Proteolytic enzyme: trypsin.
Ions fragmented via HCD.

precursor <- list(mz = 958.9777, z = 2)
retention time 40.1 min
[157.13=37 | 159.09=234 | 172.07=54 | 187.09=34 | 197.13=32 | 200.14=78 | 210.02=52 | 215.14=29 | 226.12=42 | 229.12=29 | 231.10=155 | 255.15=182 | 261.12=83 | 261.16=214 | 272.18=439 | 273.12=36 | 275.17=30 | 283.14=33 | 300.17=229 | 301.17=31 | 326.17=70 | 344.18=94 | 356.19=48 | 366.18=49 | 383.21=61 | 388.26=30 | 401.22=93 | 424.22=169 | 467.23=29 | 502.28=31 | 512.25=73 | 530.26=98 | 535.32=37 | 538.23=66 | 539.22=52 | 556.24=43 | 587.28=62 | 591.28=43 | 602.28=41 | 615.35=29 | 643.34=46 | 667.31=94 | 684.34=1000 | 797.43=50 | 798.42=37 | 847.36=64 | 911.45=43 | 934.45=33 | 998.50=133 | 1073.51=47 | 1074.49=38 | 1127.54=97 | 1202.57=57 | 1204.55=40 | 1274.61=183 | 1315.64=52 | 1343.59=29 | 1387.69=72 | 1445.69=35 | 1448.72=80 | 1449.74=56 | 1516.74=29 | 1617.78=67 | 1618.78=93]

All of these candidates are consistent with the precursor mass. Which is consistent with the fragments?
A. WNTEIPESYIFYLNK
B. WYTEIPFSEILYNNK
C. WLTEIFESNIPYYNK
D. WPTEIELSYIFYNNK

Selected: C, WLTEIFESNIPYYNK. Matched b and y ions: 1 for A, 1 for B, 16 for C and 2 for D.

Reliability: near certain
Peak annotations: imm(W) 159.09, LT-H2O internal 197.13, LT internal 215.14, TE internal 231.10, PY internal 261.12, y2 261.16, a2 272.18, b2 300.17, LTE-H2O internal 326.17, LTE internal 344.18, b3-H2O 383.21, b3 401.22, y3 424.22, b4-H2O 512.25, b4 530.26, PYYN internal 538.23, y4 587.28, a5 615.35, b5 643.34, y5-NH3 667.31, y5 684.34, y6 797.43, y7 911.45, y8 998.50, y9 1127.54, y10 1274.61, y11 1387.69, y12 1516.74, y13 1617.78, y13 isotope 1618.78